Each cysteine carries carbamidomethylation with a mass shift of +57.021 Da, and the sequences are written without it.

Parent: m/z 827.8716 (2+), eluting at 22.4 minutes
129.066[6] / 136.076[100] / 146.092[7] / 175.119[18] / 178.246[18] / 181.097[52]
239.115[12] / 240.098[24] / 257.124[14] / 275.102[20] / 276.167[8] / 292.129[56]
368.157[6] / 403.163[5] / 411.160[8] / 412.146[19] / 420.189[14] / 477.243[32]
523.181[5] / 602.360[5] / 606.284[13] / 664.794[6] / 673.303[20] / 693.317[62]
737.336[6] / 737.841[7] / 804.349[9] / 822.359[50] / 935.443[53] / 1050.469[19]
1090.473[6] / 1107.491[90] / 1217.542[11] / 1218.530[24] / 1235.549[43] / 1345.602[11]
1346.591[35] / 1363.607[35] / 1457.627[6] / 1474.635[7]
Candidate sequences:
1. YQQQGDLESESNTR: 99%
Monoisotopic mass: 1653.7231 Da
Precursor error: +3.4 ppm
Bonds covered: 11 of 13
Residues whose order the peaks leave open: Y1-Q2, S11-N12
Fragment ions: 136.076 (Imm-Y) | 1107.491 (y10) | 693.317 (y6) | 292.129 (b2) | 935.443 (y8) | 822.359 (y7) | 1235.549 (y11) | 1346.591 (y12-NH3) | 1363.607 (y12) | 477.243 (y4) | 1218.530 (y11-NH3) | 275.102 (b2-NH3) | 673.303 (y12-H2O²⁺) | 1050.469 (y9) | 175.119 (y1) | 257.124 (int(QQ)) | 420.189 (b3) | 606.284 (y5) | 1345.602 (y12-H2O) | 1217.542 (y11-H2O) | 804.349 (y7-H2O) | 276.167 (y2) | 737.841 (y13-H2O²⁺ iso1) | 1474.635 (y13-NH3) | 1090.473 (y10-NH3) | 737.336 (y13-H2O²⁺) | 403.163 (b3-NH3)

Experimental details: The sample was sourced from Moorella thermoacetica ATCC 39073. Proteins extracted with 1% SDS and 8 M urea, sonicated, trypsin digested, C18 spin column cleanup; EASY-nano-LC 1200 coupled to Orbitrap Fusion Lumos, DDA, label-free. Sample conditions: strain: ATCC 39073. Protease used: trypsin. Peptides were fragmented with HCD and the spectra were recorded on Orbitrap Fusion Lumos.